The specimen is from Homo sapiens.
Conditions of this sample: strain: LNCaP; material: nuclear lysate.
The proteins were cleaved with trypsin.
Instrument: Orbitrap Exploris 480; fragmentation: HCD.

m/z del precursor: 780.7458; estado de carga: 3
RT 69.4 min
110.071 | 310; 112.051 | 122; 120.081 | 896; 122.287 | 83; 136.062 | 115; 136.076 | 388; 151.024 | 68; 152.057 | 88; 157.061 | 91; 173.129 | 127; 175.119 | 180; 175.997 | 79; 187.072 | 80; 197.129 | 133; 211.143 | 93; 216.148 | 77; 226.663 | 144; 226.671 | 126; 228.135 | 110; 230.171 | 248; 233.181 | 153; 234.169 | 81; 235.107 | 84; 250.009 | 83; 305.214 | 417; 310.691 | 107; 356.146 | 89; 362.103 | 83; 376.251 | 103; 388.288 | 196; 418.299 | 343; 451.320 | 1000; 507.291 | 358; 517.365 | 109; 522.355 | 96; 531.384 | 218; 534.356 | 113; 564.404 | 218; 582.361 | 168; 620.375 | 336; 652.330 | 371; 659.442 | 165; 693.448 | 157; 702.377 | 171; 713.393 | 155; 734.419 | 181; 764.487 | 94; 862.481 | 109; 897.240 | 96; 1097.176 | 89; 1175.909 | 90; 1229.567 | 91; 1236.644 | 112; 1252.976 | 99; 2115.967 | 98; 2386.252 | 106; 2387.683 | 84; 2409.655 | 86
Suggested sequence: (+304.21)-MALNQFSDMSFAEIK(+304.21)
How sure: 99%
Also possible: nothing close
Formula: C92[13C]14H168N20[15N]4O30S2
Backbone bonds with an ion: 8 of 14
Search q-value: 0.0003
Protein: Pro-cathepsin H (CTSH, P09668)
Measured neutral mass: 2339.216 Da
Residues whose order the peaks leave open: M1-A2, F6-F11
Fragment annotation: 120.081: F immonium; 305.214: cleaved tag; 451.320: y1; 507.291: b2; 564.404: y2; 620.375: b3; 693.448: y3; 734.419: b4; 764.487: y4; 862.481: b5